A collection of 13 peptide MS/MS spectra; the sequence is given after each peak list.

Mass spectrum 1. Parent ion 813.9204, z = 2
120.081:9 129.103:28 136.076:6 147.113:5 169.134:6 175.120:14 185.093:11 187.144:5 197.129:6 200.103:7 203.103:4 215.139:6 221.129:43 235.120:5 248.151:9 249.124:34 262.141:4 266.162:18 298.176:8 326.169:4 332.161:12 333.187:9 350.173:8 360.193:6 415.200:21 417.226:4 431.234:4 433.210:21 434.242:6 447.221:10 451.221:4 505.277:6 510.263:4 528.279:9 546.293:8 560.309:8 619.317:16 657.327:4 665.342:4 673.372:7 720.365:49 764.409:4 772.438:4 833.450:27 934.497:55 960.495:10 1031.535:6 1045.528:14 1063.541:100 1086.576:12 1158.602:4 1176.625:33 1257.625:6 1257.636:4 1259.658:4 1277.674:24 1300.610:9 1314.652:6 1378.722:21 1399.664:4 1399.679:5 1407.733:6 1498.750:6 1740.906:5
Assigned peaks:
ion	m/z
y10	1063.541
y9	934.497
y7	720.365
a2	221.129
b2	249.124
y11	1176.625
y8	833.450
y12	1277.674
b4-H2O	433.210
y13	1378.722
y6	619.317
y10-H2O	1045.528
y1	175.120
b3-H2O	332.161
int(TT-H2O)	185.093
y3	333.187
F immonium	120.081
b3	350.173
b5-H2O	546.293
int(TI-H2O)	197.129
y5	505.277
int(TI)	215.139
y4	434.242
int(TI-CO)	187.144
int(TT)	203.103
y12-H2O	1259.658
y8++	417.226
b4	451.221
Assignment: TFTTIETITNATSAR
ID confidence: 99%

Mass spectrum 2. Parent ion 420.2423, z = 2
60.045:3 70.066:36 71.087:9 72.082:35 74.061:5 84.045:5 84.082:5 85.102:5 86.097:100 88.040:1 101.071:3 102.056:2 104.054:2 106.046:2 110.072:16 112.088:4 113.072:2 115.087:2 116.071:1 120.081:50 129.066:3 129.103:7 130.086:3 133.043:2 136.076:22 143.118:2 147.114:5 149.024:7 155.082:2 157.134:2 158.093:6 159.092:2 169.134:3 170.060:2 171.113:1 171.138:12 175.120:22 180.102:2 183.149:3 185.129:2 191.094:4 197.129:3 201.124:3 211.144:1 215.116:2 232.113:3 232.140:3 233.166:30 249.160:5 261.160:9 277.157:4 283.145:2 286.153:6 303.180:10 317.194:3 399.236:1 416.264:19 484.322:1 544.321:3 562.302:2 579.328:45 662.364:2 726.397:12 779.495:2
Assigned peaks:
ion	m/z
L/I immonium	86.097
F immonium	120.081
y5	579.328
a2	233.166
Y immonium	136.076
y1	175.120
y4	416.264
y6	726.397
y3	303.180
b2	261.160
y1-NH3	158.093
y3-NH3	286.153
int(YL-CO)	249.160
R-NH3 immonium	112.088
int(YL)	277.157
int(AG-CO)	101.071
int(AG)	129.066
y2	232.140
int(LA-CO)	157.134
int(LA)	185.129
y2-NH3	215.116
y5-NH3	562.302
y4-NH3	399.236
Assignment: LFYLAGR
ID confidence: 99%

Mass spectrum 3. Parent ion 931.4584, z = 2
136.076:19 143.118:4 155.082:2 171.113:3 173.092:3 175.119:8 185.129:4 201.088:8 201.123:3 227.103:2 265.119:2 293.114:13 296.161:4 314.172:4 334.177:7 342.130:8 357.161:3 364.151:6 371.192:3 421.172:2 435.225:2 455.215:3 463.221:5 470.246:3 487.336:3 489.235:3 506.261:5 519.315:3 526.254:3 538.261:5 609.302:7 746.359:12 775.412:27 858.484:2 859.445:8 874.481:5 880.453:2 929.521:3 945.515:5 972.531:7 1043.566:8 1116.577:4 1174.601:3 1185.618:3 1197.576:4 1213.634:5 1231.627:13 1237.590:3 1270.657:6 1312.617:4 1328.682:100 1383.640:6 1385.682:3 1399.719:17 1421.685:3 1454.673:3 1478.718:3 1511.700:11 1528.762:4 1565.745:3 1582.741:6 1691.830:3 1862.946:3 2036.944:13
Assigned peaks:
ion	m/z
y7	775.412
y1	175.119
y13	1270.657
y9	945.515
y8	874.481
y12	1213.634
b14	1312.617
y11	1116.577
b2	201.123
y14	1385.682
Assignment: VTFEDGPGNAVPGAFLDR
ID confidence: 99%
Likely co-fragmented peptide: GIYEAPGMALLHAAYER, charge 2, m/z 931.47; its peaks: b2 171.113, b3 334.177, b4 463.221, y4 538.261, y5 609.302, y6 746.359, y7 859.445, y8 972.531, y9 1043.566, y10 1174.601, y11 1231.627, y12 1328.682, y13 1399.719, y14 1528.762, y15 1691.830

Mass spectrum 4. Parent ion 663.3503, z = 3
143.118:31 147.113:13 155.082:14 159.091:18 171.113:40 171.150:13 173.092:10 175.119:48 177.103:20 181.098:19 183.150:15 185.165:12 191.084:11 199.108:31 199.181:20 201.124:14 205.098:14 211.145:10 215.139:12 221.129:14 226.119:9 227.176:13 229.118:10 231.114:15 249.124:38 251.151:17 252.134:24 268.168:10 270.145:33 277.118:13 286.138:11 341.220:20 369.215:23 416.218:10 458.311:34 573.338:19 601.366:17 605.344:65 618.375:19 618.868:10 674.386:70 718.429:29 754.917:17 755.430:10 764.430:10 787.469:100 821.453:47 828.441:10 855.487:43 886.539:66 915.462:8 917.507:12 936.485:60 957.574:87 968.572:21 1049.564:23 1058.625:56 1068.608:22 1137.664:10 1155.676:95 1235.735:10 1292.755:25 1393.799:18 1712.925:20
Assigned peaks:
ion	m/z
y5	605.344
y1	175.119
y7	855.487
y6	718.429
y12	1292.755
y8	968.572
y16	1712.925
y11++	618.375
y13	1393.799
y14++	754.917
y11	1235.735
Assignment: AGFGFDTGPGLLHLPAVYR
ID confidence: 99%

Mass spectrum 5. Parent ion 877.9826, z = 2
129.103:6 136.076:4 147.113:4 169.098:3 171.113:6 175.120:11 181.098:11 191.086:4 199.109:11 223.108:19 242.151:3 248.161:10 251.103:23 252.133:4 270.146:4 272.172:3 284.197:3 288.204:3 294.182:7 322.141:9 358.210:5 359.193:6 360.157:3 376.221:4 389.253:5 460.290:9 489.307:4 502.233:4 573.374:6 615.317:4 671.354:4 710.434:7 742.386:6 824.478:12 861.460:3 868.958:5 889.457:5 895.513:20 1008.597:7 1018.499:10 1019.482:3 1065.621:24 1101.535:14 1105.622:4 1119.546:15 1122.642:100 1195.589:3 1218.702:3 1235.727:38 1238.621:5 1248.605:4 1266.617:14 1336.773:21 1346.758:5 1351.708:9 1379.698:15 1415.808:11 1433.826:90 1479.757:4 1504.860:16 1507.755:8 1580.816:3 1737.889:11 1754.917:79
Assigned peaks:
ion	m/z
y11	1122.642
y14	1433.826
y12	1235.727
y10	1065.621
b2	251.103
y13	1336.773
y8	895.513
a2	223.108
y15	1504.860
y7	824.478
y14-H2O	1415.808
int(PT)	199.109
int(PT-H2O)	181.098
y1	175.120
y4	460.290
b3	322.141
y6	710.434
y9	1008.597
int(IG)	171.113
y5	573.374
y3	389.253
int(APT)	270.146
int(APT-H2O)	252.133
b5-H2O	502.233
y11-NH3	1105.622
Y immonium	136.076
b6-H2O	615.317
y2	288.204
y12-NH3	1218.702
int(AP)	169.098
int(GLA)	242.151
Assignment: SYAPTIGGLANHLATLR
ID confidence: 99%

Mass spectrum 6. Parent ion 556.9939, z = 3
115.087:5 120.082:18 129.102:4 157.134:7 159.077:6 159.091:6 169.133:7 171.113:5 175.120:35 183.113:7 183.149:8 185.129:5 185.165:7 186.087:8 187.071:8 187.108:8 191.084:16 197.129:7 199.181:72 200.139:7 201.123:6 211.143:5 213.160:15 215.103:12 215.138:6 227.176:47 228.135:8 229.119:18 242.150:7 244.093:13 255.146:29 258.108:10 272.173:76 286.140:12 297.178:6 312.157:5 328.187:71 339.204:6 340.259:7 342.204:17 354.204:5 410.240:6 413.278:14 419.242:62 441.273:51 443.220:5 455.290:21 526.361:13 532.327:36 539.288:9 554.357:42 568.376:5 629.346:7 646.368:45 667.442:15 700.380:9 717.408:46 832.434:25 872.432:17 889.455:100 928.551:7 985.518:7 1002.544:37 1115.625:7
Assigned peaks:
ion	m/z
y8	889.455
y2	272.173
a2	199.181
int(LDV)	328.187
y3	419.242
int(ILDV)	441.273
b2	227.176
y6	717.408
y5	646.368
b5	554.357
y9	1002.544
y4	532.327
y1	175.120
y2-NH3	255.146
y7	832.434
b4	455.290
F immonium	120.082
int(LD)	229.119
y8-NH3	872.432
int(ILD)	342.204
int(VL)	213.160
b6	667.442
int(GDA)	244.093
a5	526.361
int(DV)	215.103
int(LGD)	286.140
y6-NH3	700.380
int(DV-CO)	187.108
int(DA)	187.071
int(NL)	228.135
int(AN)	186.087
int(NL-CO)	200.139
int(VL-CO)	185.165
y5-NH3	629.346
y9-NH3	985.518
y10	1115.625
b3	340.259
int(DA-CO)	159.077
int(LD-CO)	201.123
int(LG)	171.113
Assignment: LILDVLLGDANLFPR
ID confidence: 99%

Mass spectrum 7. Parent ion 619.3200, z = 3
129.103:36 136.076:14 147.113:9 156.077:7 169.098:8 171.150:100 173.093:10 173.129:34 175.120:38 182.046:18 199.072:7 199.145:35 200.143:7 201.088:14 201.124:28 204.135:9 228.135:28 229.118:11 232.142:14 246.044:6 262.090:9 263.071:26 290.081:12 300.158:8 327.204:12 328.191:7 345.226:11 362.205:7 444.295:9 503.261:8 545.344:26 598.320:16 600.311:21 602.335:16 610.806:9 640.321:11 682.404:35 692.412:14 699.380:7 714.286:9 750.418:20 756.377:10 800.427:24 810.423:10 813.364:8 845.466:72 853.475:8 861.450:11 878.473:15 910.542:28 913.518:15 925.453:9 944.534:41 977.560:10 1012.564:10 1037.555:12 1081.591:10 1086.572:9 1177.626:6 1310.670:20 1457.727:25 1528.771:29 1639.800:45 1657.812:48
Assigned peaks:
ion	m/z
a2	171.150
y7	845.466
y14	1657.812
y14-H2O	1639.800
y8	944.534
y1	175.120
b2	199.145
y6	682.404
int(TV-CO)	173.129
y13	1528.771
int(TV)	201.124
y5	545.344
y12	1457.727
y11	1310.670
y10++	598.320
Y immonium	136.076
y2	232.142
int(EA)	201.088
y3	345.226
int(VE)	229.118
y9	1081.591
b13++	756.377
int(EA-CO)	173.093
y4	444.295
int(VEA)	300.158
b3	328.191
y10-H2O	1177.626
Assignment: VVEAFDNHVYHTVIGR
ID confidence: 99%

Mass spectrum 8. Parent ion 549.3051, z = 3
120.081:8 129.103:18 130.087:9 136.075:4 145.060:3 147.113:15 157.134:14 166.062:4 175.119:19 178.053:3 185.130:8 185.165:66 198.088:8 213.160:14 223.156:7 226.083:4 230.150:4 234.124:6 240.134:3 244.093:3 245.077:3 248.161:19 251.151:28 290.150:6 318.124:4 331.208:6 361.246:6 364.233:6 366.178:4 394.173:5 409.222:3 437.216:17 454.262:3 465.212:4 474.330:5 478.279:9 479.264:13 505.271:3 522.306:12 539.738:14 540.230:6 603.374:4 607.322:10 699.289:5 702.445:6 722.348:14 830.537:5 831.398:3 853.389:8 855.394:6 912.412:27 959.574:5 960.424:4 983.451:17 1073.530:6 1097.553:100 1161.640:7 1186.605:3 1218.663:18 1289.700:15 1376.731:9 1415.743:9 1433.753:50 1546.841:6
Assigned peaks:
ion	m/z
a2	185.165
y14	1433.753
y2	248.161
y1-H2O	129.103
y11	1218.663
y12	1289.700
y1	147.113
b2	213.160
y14-H2O	1415.743
y1-NH3	130.087
y13	1376.731
y10	1161.640
y15	1546.841
y6	702.445
y3	361.246
y8	959.574
y4	474.330
y7	830.537
y2-H2O	230.150
y5	603.374
Assignment: VIGSAGSDEKVELLTK
ID confidence: 99%

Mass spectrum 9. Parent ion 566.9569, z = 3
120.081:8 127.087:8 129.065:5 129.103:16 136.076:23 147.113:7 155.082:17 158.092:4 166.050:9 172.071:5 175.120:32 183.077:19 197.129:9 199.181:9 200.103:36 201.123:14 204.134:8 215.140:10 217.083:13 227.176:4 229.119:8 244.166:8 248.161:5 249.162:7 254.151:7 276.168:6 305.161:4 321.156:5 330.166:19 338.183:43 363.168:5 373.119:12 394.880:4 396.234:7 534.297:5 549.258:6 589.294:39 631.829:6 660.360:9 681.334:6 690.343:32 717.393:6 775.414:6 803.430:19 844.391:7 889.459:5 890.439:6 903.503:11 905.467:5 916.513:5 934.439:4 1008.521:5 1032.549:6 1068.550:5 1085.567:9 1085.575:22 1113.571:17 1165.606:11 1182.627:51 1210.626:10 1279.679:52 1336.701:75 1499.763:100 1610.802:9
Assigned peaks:
ion	m/z
y14	1499.763
y13	1336.701
y12	1279.679
y11	1182.627
b2	200.103
y1	175.120
Y immonium	136.076
b2-NH3	183.077
int(GP)	155.082
y11-NH3	1165.606
y10	1085.567
y15-NH3	1610.802
int(GP-CO)	127.087
y12-NH3++	631.829
b3	363.168
y10-NH3	1068.550
y1-NH3	158.092
Assignment: AQYGPPPGSAAEELRR
ID confidence: 90%

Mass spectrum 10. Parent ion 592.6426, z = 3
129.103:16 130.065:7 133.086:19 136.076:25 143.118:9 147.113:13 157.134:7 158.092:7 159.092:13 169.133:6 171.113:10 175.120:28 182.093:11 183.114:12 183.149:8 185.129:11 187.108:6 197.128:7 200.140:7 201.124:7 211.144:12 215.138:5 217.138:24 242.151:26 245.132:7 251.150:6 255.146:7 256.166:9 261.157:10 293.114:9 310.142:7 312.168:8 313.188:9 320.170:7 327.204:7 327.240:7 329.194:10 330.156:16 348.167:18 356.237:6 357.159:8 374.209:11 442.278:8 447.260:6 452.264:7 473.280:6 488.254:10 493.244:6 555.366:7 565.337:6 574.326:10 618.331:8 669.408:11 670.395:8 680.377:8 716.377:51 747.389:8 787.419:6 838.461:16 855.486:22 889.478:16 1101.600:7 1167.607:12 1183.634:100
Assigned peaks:
ion	m/z
y6	716.377
Y immonium	136.076
a2	217.138
y1-H2O	129.103
y1	147.113
y2	261.157
b5	618.331
b2	245.132
y9-NH3++	493.244
y7	787.419
Assignment: MLPLYVGSQAPC(cam)VVNK
ID confidence: 90%

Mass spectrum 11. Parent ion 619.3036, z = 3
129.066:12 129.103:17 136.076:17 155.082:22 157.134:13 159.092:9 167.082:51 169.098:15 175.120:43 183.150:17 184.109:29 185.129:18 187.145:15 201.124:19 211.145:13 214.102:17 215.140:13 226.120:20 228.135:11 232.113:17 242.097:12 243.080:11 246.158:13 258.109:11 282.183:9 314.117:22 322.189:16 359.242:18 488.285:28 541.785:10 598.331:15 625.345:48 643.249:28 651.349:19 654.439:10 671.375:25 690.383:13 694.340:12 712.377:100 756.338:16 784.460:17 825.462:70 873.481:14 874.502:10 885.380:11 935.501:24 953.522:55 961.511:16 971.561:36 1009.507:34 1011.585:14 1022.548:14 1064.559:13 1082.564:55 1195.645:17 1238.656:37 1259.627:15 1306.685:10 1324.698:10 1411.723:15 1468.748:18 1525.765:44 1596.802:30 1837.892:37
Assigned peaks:
ion	m/z
y6	712.377
y7	825.462
y9	1082.564
y8	953.522
y5	625.345
y14	1525.765
y1	175.120
y15	1596.802
b7-H2O	643.249
y4	488.285
b3-NH3	314.117
int(LS)	201.124
int(LA)	185.129
y3	359.242
y13	1468.748
y10	1195.645
a2	232.113
b8-H2O	756.338
y10++	598.331
y12	1411.723
int(LA-CO)	157.134
y2	246.158
y9-H2O	1064.559
b2-H2O	242.097
int(AG)	129.066
b2-NH3	243.080
b9-H2O	885.380
int(EQ)	258.109
y11	1324.698
y9++	541.785
y11-H2O	1306.685
Assignment: QMAGGSELEQLSHELAR
ID confidence: 99%

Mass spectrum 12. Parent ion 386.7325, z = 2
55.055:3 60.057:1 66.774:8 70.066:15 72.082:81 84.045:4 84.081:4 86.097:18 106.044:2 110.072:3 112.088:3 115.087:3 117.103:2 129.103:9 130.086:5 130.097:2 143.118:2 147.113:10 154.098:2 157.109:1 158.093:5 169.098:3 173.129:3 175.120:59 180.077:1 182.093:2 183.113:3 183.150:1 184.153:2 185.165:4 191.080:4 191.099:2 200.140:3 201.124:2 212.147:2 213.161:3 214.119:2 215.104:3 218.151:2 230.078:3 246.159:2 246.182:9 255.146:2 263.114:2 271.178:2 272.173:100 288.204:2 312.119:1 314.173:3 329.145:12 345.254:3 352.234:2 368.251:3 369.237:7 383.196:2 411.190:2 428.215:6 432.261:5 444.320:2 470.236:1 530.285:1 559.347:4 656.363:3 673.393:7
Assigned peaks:
ion	m/z
V immonium	72.082
b3	329.145
y1	147.113
y2	246.182
y1-H2O	129.103
y6	673.393
b4	428.215
y1-NH3	130.086
K-NH3 immonium	84.081
y5	559.347
y3	345.254
int(DVV)	314.173
y6-NH3	656.363
b2	214.119
b4-NH3	411.190
y4	444.320
b3-NH3	312.119
Assignment: VNDVVVK
ID confidence: 99%

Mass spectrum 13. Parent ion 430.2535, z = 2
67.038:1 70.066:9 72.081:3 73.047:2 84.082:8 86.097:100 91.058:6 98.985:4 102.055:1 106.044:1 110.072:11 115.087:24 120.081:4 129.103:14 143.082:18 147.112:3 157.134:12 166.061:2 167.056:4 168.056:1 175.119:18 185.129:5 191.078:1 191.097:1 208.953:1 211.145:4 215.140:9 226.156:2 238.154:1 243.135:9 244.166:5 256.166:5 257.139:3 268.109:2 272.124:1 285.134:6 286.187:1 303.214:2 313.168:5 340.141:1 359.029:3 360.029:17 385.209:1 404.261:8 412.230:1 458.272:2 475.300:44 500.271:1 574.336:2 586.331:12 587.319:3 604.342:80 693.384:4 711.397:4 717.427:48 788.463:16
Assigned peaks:
ion	m/z
L/I immonium	86.097
y5	604.342
y6	717.427
y4	475.300
a2	115.087
b2	143.082
y1	175.119
y7	788.463
y5-H2O	586.331
int(AI-CO)	157.134
int(IE)	243.135
int(IE-CO)	215.140
y3	404.261
K-NH3 immonium	84.082
b3	256.166
int(AI)	185.129
y5-NH3	587.319
y2	303.214
y4-NH3	458.272
y4++	238.154
y2-NH3	286.187
b4	385.209
E immonium	102.055
Assignment: AAIEATKR
ID confidence: 99%

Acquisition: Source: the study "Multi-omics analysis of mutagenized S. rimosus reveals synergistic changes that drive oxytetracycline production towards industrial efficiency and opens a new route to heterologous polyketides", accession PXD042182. The sample was obtained from Streptomyces rimosus subsp. rimosus. Proteolysis was carried out with trypsin. The experiment used Q Exactive HF as its mass spectrometer. Fragments with a clear isotope pattern were recalculated as singly charged ions.